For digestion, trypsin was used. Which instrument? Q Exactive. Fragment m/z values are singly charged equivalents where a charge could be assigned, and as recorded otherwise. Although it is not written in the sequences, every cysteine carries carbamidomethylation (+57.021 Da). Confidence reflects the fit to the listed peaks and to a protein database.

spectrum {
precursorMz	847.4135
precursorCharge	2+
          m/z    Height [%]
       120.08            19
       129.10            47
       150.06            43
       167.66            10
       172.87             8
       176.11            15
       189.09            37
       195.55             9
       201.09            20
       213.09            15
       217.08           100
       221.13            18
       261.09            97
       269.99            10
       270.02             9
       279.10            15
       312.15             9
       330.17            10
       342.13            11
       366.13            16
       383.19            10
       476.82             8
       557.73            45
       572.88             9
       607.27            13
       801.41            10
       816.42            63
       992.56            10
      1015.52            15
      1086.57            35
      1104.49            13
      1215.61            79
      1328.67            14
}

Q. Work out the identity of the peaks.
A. 150.06 (y1+ +M); 279.10 (y2+ +E); 366.13 (y3+ +S); 801.41 (b7+); 1015.52 (b9+ +TL); 1086.57 (b10+ +A); 1215.61 (b11+ +E); 1328.67 (b12+ +L); 261.09 (y2-H2O+); 312.15 (internal ELS-H2O); 330.17 (internal ELS)

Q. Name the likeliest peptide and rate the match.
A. VKEELDSTLAELSEM
Conf.: 0.99
Also possible: none in contention

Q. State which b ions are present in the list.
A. b7, b9, b10, b11 and b12.